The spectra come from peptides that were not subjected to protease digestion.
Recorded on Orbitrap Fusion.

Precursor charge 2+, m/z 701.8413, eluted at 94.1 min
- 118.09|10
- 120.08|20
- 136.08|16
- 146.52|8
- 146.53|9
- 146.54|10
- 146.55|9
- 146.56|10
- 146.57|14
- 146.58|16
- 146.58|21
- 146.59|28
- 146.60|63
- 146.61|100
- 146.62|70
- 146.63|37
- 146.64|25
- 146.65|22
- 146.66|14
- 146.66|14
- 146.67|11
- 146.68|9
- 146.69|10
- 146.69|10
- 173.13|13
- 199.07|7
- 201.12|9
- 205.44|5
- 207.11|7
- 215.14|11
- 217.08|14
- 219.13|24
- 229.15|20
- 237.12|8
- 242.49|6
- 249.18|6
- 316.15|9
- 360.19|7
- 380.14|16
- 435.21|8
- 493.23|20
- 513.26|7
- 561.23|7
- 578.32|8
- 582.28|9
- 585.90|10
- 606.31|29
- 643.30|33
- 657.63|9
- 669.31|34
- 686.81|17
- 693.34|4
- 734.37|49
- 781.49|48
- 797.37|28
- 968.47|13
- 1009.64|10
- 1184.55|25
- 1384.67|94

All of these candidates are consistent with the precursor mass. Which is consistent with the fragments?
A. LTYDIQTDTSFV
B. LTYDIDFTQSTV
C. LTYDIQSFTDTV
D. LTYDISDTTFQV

Answer: C

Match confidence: very strong
Fragment assignments: {"y1": 118.09, "imm. F": 120.08, "imm. Y": 136.08, "y2-H2O": 201.12, "b2": 215.14, "y2": 219.13, "y3-H2O": 316.15, "b3-H2O": 360.19, "internal TYD": 380.14, "y4": 435.21, "b4": 493.23, "a5": 578.32, "y5": 582.28, "b5": 606.31, "y6": 669.31, "b6": 734.37, "y7": 797.37, "b8": 968.47, "b10": 1184.55}